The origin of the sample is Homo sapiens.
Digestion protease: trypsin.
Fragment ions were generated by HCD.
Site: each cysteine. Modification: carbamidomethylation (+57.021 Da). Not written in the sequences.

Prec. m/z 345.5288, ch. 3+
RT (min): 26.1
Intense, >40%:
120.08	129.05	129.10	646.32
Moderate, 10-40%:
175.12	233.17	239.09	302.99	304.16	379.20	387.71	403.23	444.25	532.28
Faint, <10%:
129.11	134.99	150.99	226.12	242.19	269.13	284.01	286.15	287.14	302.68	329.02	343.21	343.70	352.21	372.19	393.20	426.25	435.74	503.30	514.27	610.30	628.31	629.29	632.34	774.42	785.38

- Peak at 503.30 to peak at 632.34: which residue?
  Here the gap is 129.04, a match for glutamate (E) with its residue mass of 129.04.

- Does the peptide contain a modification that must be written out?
  No reportable modification.

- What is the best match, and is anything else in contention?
  1. FLKNEVER - 0.99

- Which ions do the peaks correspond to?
  120.08 imm F
129.11 imm R
175.12 y1
233.17 a2
242.19 LK internal
286.15 y2-H2O
287.14 y2-NH3
304.16 y2
372.19 KNE internal
379.20 y6-NH3^2
387.71 y6^2
403.23 y3
435.74 y7-NH3^2
444.25 y7^2
503.30 b4
514.27 y4-H2O
532.28 y4
628.31 y5-H2O
629.29 y5-NH3
632.34 b5
646.32 y5
774.42 y6

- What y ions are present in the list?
  y1, y2, y3, y4, y5, y6 and y7.

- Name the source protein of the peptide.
  Coiled-coil domain-containing protein 6 (CCDC6, Q16204), residues 264 to 271.